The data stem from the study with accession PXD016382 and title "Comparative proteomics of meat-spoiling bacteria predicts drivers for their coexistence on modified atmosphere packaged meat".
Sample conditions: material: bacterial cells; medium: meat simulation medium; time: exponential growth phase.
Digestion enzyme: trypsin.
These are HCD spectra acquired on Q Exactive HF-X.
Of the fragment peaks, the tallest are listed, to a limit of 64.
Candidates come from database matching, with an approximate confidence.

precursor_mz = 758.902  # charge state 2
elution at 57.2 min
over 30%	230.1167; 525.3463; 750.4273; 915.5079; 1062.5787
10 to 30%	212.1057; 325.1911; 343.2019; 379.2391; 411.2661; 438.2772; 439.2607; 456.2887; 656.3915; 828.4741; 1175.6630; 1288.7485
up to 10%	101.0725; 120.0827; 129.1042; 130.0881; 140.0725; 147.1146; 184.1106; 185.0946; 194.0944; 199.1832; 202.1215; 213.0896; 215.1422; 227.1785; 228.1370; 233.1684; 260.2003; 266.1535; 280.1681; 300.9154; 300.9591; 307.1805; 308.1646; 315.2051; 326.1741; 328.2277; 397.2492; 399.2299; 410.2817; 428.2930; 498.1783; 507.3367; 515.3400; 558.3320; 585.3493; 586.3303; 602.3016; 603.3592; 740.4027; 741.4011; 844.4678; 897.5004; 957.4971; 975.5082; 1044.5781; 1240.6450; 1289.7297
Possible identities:
- ILSPDGFVVFAHQS	60%
Measured neutral mass: 1515.789 Da
Fragment ions: 120.0827 (imm F), 199.1832 (a2), 227.1785 (b2), 411.2661 (b4), 602.3016 (y11^2)